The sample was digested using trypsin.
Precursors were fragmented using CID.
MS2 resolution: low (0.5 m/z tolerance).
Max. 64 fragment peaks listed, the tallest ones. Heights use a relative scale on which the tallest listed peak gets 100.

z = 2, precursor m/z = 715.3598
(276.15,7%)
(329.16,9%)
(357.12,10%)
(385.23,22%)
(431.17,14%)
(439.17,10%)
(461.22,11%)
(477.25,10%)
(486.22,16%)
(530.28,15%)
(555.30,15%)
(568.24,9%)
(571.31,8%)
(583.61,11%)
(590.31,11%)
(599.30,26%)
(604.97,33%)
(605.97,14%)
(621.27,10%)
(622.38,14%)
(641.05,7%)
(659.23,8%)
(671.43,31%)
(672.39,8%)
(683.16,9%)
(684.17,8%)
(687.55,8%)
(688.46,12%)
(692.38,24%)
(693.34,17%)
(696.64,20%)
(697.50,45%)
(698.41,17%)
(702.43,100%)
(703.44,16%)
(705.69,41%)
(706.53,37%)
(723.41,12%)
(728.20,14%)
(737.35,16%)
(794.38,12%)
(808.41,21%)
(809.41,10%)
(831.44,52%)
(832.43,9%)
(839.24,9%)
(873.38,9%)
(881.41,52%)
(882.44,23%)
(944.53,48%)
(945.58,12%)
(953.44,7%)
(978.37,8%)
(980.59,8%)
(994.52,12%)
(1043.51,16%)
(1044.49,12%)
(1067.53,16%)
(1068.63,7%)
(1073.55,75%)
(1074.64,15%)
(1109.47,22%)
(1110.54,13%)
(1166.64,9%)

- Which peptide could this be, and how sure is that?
  DAGIELEPQGSSVK (firm)

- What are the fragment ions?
  329.16  a4
357.12  b4
477.25  y5
486.22  b5
571.31  a6
599.30  b6
622.38  y12^2
702.43  y7
703.44  y7+i
831.44  y8
832.43  y8+i
944.53  y9
945.58  y9+i
953.44  b9
1073.55  y10
1074.64  y10+i

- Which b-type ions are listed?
  b4, b5, b6 and b9.

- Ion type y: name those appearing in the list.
  y5, y7, y8, y9, y10 and y12.

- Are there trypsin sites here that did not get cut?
  None were missed.